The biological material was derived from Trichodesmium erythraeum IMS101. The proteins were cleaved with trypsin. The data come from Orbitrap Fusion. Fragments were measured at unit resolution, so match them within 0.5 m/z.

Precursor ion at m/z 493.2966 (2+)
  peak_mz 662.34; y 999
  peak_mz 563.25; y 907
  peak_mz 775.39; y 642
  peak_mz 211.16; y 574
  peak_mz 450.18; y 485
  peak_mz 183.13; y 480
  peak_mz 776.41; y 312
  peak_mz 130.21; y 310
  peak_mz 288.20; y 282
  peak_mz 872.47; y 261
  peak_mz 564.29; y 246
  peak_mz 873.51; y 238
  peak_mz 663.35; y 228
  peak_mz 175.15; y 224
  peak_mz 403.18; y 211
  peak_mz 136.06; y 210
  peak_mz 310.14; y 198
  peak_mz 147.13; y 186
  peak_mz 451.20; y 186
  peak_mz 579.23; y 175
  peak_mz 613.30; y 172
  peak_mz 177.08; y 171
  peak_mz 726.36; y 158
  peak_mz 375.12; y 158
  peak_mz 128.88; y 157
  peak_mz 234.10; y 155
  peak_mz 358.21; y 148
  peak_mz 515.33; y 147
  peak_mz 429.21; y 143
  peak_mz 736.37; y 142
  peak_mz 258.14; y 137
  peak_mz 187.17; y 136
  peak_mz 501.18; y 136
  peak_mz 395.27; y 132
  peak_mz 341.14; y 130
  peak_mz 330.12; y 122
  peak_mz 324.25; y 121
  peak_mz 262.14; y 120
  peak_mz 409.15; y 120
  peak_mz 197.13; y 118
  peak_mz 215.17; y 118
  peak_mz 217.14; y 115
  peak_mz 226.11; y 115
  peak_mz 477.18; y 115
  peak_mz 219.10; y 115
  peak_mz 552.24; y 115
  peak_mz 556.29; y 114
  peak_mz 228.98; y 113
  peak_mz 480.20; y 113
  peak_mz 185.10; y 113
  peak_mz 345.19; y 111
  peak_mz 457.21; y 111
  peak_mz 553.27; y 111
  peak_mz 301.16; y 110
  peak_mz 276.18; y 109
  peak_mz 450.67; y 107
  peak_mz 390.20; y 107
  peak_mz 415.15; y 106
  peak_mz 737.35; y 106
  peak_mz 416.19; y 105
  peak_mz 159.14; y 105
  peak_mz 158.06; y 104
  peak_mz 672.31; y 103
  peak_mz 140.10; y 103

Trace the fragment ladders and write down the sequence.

Precursor (2+) at m/z 493.2966: neutral mass 984.579 Da.

Starting from water plus a proton (19.018), the y series reads from the C-terminus:
y1 175.15: +156.13 = R
y 450.18: +275.03 = possibly C(+57.02) + D, or F + K/Q, or K/Q + M(+15.99) (order not shown)
y 563.25: +113.07 = L/I
y 662.34: +99.09 = V
y 775.39: +113.05 = L/I
y 872.47: +97.08 = P
Subtract the last y ion from the whole peptide (MH+): 113.12 = L/I

b ions in order from the N-terminus, measured from a proton (1.007):
b2 211.16: +210.15 = possibly L/I + P (order not shown)
b3 324.25: +113.09 = L/I

Combined: LPLVL[275.03 Da]R. These steps give only the mass of each gap. Read L as L or I.

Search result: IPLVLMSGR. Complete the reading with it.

275.03 = MSG (calculated 275.094)
Peptide mass: 984.579 Da (calculated).

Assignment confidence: confident
Peak annotations: y1-NH3 158.06, y1 175.15, a2 183.13, b2 211.16, y3-H2O 301.16, b3 324.25, y4 450.18, y5 563.25, y5 M+1 564.29, y6 662.34, y6 M+1 663.35, b7-H2O 736.37, y7 775.39, y7 M+1 776.41, y8 872.47